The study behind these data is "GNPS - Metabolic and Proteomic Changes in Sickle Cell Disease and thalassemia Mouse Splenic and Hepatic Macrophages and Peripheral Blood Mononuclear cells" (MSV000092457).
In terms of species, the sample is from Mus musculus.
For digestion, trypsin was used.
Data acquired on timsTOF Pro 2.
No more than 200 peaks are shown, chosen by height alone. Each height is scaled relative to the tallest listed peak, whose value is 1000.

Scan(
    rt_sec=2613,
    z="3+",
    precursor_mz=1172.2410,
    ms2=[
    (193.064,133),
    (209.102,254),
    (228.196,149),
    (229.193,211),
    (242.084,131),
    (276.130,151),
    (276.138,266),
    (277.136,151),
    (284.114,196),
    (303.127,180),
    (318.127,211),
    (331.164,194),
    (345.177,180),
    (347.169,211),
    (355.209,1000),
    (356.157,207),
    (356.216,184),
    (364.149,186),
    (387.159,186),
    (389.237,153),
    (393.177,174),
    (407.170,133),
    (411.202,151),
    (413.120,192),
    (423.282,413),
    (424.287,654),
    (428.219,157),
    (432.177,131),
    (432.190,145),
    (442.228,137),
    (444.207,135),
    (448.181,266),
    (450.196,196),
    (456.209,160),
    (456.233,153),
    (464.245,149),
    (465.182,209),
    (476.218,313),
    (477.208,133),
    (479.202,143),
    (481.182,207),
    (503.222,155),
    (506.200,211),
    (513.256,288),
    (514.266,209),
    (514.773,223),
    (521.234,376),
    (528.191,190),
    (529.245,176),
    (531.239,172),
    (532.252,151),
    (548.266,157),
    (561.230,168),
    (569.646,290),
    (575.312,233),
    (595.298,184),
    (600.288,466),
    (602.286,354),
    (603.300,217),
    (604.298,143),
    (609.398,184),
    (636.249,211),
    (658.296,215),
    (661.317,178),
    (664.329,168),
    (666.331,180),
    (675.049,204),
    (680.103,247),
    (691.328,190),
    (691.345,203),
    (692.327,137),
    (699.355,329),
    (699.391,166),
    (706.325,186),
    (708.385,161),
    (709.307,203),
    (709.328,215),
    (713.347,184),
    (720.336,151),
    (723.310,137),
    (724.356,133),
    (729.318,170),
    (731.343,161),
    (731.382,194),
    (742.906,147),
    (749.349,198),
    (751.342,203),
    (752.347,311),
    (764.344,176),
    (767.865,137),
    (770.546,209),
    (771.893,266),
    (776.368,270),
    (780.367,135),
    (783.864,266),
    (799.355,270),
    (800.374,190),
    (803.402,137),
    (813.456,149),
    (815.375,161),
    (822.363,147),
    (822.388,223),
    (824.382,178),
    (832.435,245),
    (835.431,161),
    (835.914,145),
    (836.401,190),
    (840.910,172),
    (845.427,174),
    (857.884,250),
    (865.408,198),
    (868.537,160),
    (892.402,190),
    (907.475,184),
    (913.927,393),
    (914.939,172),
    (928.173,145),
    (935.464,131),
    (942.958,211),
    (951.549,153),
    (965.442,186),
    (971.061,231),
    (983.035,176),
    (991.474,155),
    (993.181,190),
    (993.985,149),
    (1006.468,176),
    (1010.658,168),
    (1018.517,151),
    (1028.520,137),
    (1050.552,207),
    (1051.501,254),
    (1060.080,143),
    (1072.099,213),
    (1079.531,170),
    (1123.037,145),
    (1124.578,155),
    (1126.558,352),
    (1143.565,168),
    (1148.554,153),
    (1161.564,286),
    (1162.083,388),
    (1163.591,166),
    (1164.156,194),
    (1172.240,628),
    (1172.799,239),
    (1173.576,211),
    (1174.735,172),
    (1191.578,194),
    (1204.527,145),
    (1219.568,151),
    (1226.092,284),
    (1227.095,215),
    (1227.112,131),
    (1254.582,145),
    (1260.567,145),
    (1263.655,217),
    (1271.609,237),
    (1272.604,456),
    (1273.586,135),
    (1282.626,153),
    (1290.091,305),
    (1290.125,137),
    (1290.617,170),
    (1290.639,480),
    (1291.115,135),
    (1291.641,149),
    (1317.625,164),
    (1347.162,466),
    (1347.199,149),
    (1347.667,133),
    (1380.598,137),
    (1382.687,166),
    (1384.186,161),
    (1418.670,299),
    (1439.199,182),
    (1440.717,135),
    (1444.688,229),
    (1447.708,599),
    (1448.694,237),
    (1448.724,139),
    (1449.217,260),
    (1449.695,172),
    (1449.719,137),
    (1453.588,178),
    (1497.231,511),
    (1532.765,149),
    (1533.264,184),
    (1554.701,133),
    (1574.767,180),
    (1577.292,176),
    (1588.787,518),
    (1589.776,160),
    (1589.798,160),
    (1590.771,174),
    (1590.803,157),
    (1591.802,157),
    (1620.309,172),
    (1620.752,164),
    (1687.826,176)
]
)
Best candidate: unknown